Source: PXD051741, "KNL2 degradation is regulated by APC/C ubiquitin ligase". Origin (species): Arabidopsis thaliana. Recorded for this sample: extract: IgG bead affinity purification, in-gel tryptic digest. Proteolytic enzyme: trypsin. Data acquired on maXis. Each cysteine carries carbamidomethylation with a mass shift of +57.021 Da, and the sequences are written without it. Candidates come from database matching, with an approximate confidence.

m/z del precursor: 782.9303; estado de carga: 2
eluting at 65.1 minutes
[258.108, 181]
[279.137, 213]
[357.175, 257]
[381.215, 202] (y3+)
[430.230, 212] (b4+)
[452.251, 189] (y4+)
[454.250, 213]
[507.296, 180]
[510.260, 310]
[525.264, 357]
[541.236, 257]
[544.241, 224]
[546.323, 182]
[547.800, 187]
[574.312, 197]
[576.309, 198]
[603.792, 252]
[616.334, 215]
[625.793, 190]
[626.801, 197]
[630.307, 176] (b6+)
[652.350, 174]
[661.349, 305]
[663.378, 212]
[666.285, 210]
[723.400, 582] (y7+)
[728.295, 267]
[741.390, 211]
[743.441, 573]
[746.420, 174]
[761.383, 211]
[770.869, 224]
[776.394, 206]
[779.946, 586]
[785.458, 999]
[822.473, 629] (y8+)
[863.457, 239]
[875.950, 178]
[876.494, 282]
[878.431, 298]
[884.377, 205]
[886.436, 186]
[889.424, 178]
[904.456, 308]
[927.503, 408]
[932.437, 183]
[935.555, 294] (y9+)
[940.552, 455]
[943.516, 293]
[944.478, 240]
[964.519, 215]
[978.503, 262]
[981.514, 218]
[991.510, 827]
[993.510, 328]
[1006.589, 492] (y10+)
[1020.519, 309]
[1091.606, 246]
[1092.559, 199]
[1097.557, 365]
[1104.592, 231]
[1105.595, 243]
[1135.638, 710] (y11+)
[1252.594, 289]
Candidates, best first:
* STIQEAIVSLAAAYK: high, 99%
PTMs: none
Molecular formula: C70H117N17O23
Calculated monoisotopic mass: 1563.8508 Da
Mass error: -3.1 ppm
Cleavages seen: 7 of 14
Order taken from the database: S1-Q4, S9-A11, A13-K15